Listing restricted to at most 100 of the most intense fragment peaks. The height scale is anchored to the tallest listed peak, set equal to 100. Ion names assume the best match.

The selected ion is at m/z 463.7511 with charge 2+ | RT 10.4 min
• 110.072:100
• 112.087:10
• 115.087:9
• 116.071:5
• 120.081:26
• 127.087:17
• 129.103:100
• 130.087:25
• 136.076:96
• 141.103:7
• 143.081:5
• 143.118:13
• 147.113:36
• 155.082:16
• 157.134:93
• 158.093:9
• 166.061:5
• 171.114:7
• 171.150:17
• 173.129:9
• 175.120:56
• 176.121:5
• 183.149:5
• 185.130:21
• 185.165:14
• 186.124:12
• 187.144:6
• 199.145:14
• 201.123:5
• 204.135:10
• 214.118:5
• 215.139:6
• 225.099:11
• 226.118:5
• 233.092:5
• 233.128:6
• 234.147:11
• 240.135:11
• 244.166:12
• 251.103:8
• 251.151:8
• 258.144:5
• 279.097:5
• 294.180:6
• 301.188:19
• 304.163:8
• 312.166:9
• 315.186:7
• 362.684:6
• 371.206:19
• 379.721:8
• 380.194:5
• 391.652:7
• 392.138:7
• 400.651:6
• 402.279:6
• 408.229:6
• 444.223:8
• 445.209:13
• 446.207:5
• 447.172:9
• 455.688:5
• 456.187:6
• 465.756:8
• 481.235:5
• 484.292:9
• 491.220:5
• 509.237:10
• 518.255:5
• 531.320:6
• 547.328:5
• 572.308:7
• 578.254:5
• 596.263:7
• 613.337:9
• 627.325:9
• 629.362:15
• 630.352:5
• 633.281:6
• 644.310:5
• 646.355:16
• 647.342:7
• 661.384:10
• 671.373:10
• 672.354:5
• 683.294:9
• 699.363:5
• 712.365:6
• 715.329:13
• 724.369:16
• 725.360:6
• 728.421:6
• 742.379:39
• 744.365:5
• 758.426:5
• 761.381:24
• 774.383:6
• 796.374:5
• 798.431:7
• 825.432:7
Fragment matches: 147.113 y1 +K, 234.147 y2 +S, 371.206 y3 +H, 484.292 y4 +L, 613.337 y5 +E, 742.379 y6 +E, 185.130 b2 +AI, 129.103 y1-H2O, 130.087 y1-NH3, 724.369 y6-H2O, 725.360 y6-NH3, 362.684 y6-H2O^2, 157.134 a2, 380.194 internal-ELH, 509.237 internal-EELH, 110.072 Imm-H
Sequence: AIEELHSK
Confidence: 99%
Modified residues: none; Elemental formula: C40H67N11O14; Precursor mass error: +0.8 ppm; Backbone bonds with an ion: 6 of 7; Precursor neutral mass: 925.488 Da; Order not shown by the fragments: A1-I2

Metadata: The digest was prepared with trypsin. The spectra were recorded with HCD fragmentation.